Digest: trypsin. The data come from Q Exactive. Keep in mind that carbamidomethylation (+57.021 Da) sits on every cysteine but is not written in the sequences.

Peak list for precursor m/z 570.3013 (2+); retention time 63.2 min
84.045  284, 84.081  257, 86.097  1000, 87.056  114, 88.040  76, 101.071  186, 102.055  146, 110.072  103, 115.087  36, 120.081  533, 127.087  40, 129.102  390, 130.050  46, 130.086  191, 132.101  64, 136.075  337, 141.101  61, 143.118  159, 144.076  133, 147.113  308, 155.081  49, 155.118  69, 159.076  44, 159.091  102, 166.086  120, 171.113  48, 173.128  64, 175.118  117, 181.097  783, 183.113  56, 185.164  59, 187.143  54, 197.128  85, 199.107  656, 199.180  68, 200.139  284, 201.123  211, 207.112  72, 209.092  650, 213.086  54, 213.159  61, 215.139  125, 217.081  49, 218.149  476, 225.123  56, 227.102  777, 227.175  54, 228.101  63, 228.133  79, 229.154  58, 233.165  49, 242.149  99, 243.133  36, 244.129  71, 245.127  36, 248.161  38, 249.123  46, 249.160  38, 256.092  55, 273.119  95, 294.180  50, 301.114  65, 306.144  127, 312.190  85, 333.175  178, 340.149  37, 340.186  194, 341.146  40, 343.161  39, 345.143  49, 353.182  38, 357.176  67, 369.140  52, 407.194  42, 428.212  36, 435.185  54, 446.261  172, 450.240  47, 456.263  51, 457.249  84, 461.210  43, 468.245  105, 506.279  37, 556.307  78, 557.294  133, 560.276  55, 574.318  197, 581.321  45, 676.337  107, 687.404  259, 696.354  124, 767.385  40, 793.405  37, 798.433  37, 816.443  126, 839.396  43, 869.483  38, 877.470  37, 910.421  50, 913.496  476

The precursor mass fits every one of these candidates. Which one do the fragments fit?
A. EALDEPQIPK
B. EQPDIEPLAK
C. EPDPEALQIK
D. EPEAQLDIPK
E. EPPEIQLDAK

E fits best. Matched b and y fragment ions: 1 for A, 2 for B, 4 for C, 4 for D and 10 for E.

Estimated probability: 99%
Annotated peaks: immonium E-H2O (84.045); immonium K-NH3 (84.081); immonium L/I (86.097); immonium D (88.040); immonium Q (101.071); a1+ (102.055); y1-H2O+ (129.102); y1-NH3+ (130.086); y1+ (147.113); a2+ (199.107); y2-H2O+ (200.139); y2-NH3+ (201.123); b2-H2O+ (209.092); int. EI-CO (215.139); y2+ (218.149); int. EI-H2O (225.123); b2+ (227.102); int. IQ (242.149); int. EI (243.133); b3-H2O+ (306.144); y3+ (333.175); int. PEI (340.186); int. QLD (357.176); int. QLDA (428.212); b4-H2O+ (435.185); y4+ (446.261); y8++ (457.249); int. PEIQ (468.245); y5-H2O+ (556.307); y5-NH3+ (557.294); y5+ (574.318); y6+ (687.404); int. PEIQLD (696.354); y7-H2O+ (798.433); y7+ (816.443); y8+ (913.496)